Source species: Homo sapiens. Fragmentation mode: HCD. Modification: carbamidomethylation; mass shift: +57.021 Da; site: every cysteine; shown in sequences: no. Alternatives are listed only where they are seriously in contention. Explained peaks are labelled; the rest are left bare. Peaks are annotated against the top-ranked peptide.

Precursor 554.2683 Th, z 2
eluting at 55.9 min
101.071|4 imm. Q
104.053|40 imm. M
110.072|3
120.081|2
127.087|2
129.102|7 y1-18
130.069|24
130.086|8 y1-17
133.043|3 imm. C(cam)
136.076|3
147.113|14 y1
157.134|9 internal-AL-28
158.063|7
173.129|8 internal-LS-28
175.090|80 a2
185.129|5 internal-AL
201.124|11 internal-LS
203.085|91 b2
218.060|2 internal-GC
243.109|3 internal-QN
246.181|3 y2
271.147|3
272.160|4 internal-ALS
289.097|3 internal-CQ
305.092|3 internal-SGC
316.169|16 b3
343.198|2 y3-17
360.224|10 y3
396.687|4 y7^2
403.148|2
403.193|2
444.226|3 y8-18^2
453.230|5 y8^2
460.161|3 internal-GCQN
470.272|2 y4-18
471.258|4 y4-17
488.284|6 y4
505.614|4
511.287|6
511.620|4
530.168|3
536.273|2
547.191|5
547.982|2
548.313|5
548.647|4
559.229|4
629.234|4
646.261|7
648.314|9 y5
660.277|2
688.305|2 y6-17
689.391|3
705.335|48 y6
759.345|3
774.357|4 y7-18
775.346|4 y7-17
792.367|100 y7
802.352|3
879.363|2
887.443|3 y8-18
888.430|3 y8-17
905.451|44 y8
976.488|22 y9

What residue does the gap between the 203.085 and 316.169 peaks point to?
The gap is 113.084, which matches leucine or isoleucine (L/I), residue mass 113.084.

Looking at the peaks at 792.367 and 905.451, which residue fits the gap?
It works out to 113.084, which fits leucine or isoleucine (L/I) (residue mass 113.084).

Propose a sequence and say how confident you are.
MALSGCQNVK (prob. 0.99)

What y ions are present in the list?
y1, y2, y3, y4, y5, y6, y7, y8 and y9.